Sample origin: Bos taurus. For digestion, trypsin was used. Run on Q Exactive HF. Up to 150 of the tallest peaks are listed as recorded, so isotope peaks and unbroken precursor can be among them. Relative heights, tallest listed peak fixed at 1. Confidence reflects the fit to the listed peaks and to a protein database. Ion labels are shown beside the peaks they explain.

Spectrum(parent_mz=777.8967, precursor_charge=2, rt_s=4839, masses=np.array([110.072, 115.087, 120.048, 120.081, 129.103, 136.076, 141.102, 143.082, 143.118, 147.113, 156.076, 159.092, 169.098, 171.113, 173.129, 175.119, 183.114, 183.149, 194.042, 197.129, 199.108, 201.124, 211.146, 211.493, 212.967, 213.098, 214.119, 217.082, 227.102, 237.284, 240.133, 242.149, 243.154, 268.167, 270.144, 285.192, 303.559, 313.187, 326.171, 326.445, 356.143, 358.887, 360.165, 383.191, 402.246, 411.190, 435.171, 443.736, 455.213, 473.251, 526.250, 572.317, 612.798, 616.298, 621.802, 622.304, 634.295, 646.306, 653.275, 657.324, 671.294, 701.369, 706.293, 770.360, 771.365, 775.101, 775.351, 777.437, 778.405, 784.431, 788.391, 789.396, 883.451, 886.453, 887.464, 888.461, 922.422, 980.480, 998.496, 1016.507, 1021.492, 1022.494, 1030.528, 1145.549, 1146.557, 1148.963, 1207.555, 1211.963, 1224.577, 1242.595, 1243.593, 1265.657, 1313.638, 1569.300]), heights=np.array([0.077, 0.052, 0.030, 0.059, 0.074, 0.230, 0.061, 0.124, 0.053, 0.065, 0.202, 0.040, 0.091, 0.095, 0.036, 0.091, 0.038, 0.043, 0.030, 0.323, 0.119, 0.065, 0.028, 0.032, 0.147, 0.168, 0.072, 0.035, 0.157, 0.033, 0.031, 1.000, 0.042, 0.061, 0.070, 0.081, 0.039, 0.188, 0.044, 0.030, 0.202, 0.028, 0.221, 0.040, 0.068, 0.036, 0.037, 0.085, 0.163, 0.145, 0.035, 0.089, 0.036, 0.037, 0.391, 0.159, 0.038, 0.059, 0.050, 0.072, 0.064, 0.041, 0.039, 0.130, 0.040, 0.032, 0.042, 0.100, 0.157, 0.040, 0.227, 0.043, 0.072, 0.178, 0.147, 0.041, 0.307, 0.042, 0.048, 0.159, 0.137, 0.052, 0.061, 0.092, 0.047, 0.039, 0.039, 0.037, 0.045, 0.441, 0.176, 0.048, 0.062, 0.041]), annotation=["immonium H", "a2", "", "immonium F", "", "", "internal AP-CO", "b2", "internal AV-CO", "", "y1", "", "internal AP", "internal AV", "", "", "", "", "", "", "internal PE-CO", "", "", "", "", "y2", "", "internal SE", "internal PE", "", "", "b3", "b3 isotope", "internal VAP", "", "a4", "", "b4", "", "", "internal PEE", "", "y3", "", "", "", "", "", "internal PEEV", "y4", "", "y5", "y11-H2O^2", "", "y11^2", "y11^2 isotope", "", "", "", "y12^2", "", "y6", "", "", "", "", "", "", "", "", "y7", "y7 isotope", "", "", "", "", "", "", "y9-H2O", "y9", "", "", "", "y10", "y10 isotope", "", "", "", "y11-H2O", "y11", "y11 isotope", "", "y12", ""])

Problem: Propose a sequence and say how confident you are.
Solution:
* AAVAPEEVSEVIFGH | confident, 99%

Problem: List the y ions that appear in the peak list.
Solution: y1, y2, y3, y4, y5, y6, y7, y9, y10, y11 and y12.

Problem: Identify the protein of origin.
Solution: Acetyl-CoA acetyltransferase 2 (ACAT2, Q17QI3), residues 45 to 59.

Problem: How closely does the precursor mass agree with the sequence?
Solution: The calculated value is m/z 777.8936, and the resulting error is +4.0 ppm.